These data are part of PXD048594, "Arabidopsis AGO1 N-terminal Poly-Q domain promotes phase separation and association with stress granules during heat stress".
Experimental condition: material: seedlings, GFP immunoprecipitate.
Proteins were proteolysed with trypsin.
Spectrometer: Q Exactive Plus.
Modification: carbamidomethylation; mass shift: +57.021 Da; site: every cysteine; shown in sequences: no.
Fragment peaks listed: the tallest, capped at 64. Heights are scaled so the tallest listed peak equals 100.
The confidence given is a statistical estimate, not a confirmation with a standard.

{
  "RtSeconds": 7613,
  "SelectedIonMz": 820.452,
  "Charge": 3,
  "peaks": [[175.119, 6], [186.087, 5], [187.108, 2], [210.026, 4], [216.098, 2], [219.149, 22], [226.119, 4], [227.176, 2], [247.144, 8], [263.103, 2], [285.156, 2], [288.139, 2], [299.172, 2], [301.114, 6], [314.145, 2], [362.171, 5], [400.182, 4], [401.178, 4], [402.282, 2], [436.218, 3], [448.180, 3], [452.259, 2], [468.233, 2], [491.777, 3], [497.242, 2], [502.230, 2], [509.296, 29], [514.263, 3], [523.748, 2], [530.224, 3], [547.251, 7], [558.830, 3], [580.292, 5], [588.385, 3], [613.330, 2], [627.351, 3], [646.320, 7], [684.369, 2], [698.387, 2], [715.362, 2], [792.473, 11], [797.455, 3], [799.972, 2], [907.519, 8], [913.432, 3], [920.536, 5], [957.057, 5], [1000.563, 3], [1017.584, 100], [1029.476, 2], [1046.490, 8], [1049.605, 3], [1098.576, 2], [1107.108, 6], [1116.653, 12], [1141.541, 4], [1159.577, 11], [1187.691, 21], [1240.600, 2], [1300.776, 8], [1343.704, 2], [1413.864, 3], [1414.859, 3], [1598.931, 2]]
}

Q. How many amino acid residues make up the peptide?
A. Its length is 23 residues.

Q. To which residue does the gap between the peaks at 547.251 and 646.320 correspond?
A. The separation is 99.069, consistent with valine (V) at residue mass 99.068.

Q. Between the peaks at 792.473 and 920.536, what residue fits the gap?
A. Taking the difference yields 128.063, in agreement with glutamine (Q), residue mass 128.059.

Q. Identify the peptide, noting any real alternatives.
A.
  VFDGQVSQGQLIAVPQGFSVVKR	99%

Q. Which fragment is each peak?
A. 175.119 (y1), 186.087 (internal-GQ), 187.108 (internal-VS), 216.098 (internal-SQ), 219.149 (a2), 226.119 (internal-PQ), 227.176 (internal-LI), 247.144 (b2), 263.103 (internal-FD), 285.156 (internal-GQV), 299.172 (internal-GQL), 301.114 (internal-DGQ), 314.145 (internal-QGQ), 362.171 (b3), 400.182 (internal-DGQV), 401.178 (b4-H2O), 402.282 (y3), 448.180 (internal-FDGQ), 452.259 (y8-NH3²⁺), 509.296 (y9²⁺), 530.224 (b5-NH3), 547.251 (b5), 558.830 (y10²⁺), 588.385 (y5), 646.320 (b6), 792.473 (y7), 799.972 (y15²⁺), 907.519 (y17²⁺), 920.536 (y8), 957.057 (y18²⁺), 1000.563 (y9-NH3), 1017.584 (y9), 1046.490 (b10), 1107.108 (y21²⁺), 1116.653 (y10), 1159.577 (b11), 1187.691 (y11), 1300.776 (y12), 1343.704 (b13), 1413.864 (y13), 1414.859 (y13+i), 1598.931 (y15)

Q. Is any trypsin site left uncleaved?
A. Total missed: 1 (after K22).

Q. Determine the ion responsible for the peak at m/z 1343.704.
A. Ion: b13. m/z: 1343.704. Corresponds to the first 13 residues (VFDGQVSQGQLIA), charge 1+.